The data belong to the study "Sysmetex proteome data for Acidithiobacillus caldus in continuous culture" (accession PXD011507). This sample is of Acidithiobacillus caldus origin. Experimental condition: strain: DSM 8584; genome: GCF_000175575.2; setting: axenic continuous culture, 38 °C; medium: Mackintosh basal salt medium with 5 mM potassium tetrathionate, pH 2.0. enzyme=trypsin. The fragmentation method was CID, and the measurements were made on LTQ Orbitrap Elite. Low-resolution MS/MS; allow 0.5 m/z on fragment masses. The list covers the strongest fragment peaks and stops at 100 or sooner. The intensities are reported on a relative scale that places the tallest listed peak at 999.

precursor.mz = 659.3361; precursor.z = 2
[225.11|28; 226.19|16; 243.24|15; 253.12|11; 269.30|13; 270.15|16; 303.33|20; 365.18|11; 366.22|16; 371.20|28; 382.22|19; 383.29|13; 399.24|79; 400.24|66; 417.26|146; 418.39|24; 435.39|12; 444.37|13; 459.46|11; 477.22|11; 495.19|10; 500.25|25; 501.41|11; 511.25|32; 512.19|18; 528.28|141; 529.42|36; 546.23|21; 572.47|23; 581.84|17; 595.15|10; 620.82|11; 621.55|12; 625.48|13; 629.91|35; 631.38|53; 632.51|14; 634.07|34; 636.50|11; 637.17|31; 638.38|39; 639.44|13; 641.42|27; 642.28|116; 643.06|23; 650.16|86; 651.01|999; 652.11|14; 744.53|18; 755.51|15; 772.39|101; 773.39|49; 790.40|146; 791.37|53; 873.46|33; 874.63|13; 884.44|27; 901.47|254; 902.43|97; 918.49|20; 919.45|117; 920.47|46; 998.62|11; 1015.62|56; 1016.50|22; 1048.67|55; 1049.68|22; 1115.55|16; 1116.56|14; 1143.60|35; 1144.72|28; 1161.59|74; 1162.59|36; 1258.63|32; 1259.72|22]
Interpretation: RIEEMLENQR (firm, 99%)
Modified residues: none
Monoisotopic mass: 1316.6507 Da
Precursor error: +5.3 ppm
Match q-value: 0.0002
Measured neutral mass: 1316.658 Da
Residues whose order the peaks leave open: I2-E3, M5-L6, Q9-R10
Annotated peaks: 303.33 -> y2, 371.20 -> a3, 417.26 -> y3, 418.39 -> y3 iso1, 500.25 -> a4, 511.25 -> b4-NH3, 528.28 -> b4, 529.42 -> b4 iso1, 546.23 -> y4, 631.38 -> a5, 642.28 -> b5-NH3, 650.16 -> prec-H2O 2+, 772.39 -> b6, 790.40 -> y6, 791.37 -> y6 iso1, 873.46 -> a7, 884.44 -> b7-NH3, 901.47 -> b7, 919.45 -> y7, 920.47 -> y7 iso1, 1015.62 -> b8, 1016.50 -> b8 iso1, 1161.59 -> y9, 1162.59 -> y9 iso1